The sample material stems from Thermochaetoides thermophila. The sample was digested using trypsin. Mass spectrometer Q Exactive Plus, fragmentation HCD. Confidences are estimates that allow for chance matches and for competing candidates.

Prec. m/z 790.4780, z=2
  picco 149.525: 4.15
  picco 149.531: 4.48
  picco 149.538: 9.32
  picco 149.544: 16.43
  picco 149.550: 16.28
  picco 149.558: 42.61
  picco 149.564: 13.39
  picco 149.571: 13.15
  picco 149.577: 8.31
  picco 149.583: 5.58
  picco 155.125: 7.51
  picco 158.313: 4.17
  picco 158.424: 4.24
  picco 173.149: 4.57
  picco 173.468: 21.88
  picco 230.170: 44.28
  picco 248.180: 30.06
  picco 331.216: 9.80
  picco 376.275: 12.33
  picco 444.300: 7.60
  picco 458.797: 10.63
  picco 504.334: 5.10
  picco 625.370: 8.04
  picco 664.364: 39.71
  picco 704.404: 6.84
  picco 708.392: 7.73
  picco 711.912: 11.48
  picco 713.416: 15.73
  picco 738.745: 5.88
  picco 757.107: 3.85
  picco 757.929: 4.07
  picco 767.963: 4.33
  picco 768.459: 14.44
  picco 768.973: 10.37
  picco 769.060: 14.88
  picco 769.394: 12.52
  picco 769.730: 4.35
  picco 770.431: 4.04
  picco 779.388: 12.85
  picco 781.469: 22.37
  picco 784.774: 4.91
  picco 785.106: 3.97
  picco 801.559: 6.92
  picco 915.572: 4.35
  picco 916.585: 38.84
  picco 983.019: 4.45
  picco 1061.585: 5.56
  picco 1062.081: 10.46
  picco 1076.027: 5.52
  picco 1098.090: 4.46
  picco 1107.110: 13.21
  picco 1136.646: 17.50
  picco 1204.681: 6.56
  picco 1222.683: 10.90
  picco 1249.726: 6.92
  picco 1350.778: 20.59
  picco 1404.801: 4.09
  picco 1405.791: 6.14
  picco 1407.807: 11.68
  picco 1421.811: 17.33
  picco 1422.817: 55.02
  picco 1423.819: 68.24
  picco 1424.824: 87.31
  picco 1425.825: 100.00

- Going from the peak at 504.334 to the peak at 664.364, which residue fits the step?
  Difference 160.030, in line with cysteine (C) with carbamidomethylation (residue mass 160.031).

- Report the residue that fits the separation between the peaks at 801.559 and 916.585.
  The residue matching the gap of 115.026 is aspartate (D), residue mass 115.027.

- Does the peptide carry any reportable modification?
  Yes, the peptide has a TMT 6/10/11-plex tag on the N-terminus, a TMT 6/10/11-plex tag on K3, carbamidomethylation on C5 and a TMT 6/10/11-plex tag on K7.

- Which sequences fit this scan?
  - (+229.16)-TIK(+229.16)DC(+57.02)QK(+229.16) [high]

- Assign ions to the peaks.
  intact tag (230.170), b1 (331.216), y1 (376.275), b2 (444.300), b4++ (458.797), y2 (504.334), y6++ (625.370), y3 (664.364), y4 (779.388), p-H2O++ (781.469), b3 (801.559), b4 (916.585), y5 (1136.646), b6 (1204.681), y6 (1249.726)

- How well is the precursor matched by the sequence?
  By calculation the m/z is 790.4759, which means an error of +2.7 ppm.